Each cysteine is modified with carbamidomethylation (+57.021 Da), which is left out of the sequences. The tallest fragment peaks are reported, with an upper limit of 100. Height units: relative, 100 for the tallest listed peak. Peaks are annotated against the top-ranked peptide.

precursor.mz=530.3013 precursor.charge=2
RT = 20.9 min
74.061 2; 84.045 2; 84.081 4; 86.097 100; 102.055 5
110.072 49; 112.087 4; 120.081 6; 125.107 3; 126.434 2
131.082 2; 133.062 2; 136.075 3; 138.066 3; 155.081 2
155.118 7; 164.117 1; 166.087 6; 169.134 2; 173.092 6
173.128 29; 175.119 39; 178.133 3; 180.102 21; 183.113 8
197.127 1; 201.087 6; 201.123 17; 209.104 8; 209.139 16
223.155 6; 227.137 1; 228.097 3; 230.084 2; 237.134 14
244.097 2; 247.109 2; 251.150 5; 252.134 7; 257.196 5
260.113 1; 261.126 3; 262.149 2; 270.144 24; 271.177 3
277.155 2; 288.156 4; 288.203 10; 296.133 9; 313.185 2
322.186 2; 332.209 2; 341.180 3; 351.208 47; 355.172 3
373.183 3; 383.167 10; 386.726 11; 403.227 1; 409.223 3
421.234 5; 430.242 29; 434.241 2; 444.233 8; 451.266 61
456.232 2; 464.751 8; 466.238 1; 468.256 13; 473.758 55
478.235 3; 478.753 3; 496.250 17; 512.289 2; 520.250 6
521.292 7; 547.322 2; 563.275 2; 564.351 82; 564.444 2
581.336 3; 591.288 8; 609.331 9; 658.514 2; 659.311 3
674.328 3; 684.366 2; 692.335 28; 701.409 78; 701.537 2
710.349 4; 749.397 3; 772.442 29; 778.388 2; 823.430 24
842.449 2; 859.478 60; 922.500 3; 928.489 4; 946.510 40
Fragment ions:
175.119	y1 +R
288.203	y2 +L
451.266	y3 +Y
564.351	y4 +I
701.409	y5 +H
351.208	y5^2+
772.442	y6 +A
386.726	y6^2+
859.478	y7 +S
430.242	y7^2+
946.510	y8 +S
473.758	y8^2+
201.123	b2 +LS
288.156	b3 +S
496.250	b5 +AH
609.331	b6 +I
271.177	y2-NH3
434.241	y3-NH3
547.322	y4-NH3
842.449	y7-NH3
421.234	y7-H2O^2+
464.751	y8-H2O^2+
183.113	b2-H2O
270.144	b3-H2O
341.180	b4-H2O
478.235	b5-H2O
173.128	a2
468.256	a5
581.336	a6
521.292	precursor-H2O^2+
209.104	int AH
223.155	int HI-CO
251.150	int HI
277.155	int IY
296.133	int SAH
322.186	int AHI
383.167	int SSAH
86.097	imm L/I
110.072	imm H
112.087	imm R-NH3
136.075	imm Y
Candidate sequences:
#1 LSSAHIYLR [0.99]
Theoretical neutral mass: 1058.5873 Da
Matched intensity: 77%
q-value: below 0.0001
Taxon: Sordaria macrospora
Measured neutral mass: 1058.588 Da
Residues the ladder does not order: none
Another precursor seems to contribute: HVIFSSVDR/2 at m/z 530.28, with b2 237.134, y5 563.275, y6 710.349, y7 823.430, y8 922.500

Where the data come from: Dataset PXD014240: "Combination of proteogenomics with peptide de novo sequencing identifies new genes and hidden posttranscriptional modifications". Biological source: Sordaria macrospora. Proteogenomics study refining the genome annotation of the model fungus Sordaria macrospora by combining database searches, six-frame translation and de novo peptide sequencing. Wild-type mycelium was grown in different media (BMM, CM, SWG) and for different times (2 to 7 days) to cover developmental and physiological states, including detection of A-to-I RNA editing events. Proteins were proteolysed with trypsin.